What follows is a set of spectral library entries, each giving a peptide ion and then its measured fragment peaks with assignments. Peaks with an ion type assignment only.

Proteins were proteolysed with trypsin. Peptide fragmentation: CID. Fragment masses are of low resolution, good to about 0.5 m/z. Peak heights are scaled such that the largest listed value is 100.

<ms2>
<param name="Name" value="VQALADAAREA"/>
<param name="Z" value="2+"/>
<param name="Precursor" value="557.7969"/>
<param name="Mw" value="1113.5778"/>
<productMz>211.1 228.0 299.1 375.3 412.5 444.5 446.3 483.4 513.3 517.4 548.8 632.5 633.5 703.4 704.4 816.6 887.6 888.7 896.7</productMz>
<intensity>17.2 23.2 40.5 16.1 24.2 10.8 22.5 26.5 55.8 23.7 83.2 60.1 16.6 61.7 30.4 33.1 100.0 42.1 30.6</intensity>
<annotation>"b2-NH3" "b2" "b3" "y3" "b4" "y9 2+" "y4" "b5" "b10 2+" "y5" "precursor-H2O 2+" "y6" "y6 isotope" "y7" "y7 isotope" "y8" "y9" "y9 isotope" "b9"</annotation>
</ms2>
Probability correct: 99%